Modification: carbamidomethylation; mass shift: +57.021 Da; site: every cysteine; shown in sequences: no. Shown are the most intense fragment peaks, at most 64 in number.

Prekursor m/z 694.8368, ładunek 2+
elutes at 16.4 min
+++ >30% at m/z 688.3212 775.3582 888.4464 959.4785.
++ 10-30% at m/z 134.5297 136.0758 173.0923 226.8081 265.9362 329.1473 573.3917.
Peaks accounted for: [(775.36, "y7+"), (959.48, "y9+"), (888.45, "y8+"), (688.32, "y6+"), (329.15, "internal-AQE"), (173.09, "b2+")]
Candidate sequences:
- TAQEAISPDETAR (90%)
Mods: none
Formula: C56H93N17O24
Monoisotopic mass: 1387.6579 Da
Precursor error: +0.8 ppm
Matched intensity: 74%
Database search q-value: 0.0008
Precursor neutral mass: 1387.659 Da

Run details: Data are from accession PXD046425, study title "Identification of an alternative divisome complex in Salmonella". Source species: Salmonella enterica subsp. enterica serovar Typhimurium str. SL1344. Recorded for this sample: strain: SL1344; material: membrane protein pull-down; genotype: deletion of PBP3SAL; medium: LB pH 4.6; time: mid-exponential phase; extract: NP-40 solubilised membrane proteins. Protein cleavage by trypsin. The data come from Orbitrap Exploris 240.